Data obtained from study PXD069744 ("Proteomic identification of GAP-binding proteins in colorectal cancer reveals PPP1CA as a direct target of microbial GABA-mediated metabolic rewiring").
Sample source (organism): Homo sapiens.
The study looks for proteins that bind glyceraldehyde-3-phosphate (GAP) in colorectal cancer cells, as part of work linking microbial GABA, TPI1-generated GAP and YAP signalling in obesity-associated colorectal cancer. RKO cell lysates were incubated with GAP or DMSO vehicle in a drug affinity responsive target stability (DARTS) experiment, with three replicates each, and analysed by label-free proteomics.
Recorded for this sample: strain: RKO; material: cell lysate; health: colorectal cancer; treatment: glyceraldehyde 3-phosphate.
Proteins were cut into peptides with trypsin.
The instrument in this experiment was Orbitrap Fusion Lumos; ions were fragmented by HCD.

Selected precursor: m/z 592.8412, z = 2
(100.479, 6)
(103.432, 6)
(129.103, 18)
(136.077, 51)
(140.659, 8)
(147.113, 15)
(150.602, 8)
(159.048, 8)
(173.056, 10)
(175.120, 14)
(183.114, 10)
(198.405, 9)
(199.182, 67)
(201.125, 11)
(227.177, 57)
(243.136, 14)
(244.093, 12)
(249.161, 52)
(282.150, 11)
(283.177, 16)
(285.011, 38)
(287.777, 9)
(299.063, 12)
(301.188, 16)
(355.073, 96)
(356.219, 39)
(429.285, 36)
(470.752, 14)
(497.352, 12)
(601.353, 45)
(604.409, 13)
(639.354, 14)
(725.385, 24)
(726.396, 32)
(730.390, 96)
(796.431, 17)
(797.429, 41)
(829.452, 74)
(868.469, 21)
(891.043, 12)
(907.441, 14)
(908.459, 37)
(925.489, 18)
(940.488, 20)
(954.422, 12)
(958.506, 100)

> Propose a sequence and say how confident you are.
LLEVQ[+0.9840]GSRPGK
Est. probability: 0.99

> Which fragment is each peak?
129.10 is y(1)-H2O | 147.11 is y(1) | 199.18 is a(2) | 227.18 is b(2) | 243.14 is int LE | 283.18 is y(3)-H2O | 301.19 is y(3) | 356.22 is b(3) | 470.75 is y(9)-H2O²⁺ | 601.35 is y(6) | 730.39 is y(7) | 829.45 is y(8) | 940.49 is y(9)-H2O | 958.51 is y(9)

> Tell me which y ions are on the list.
y1, y3, y6, y7, y8 and y9.

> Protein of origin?
Serine/threonine-protein phosphatase PP1-alpha catalytic subunit (PPP1CA, P62136), residues 16 to 26.

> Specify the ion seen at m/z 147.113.
That peak, m/z 147.113, is y(1): the last residue (K), charge 1+.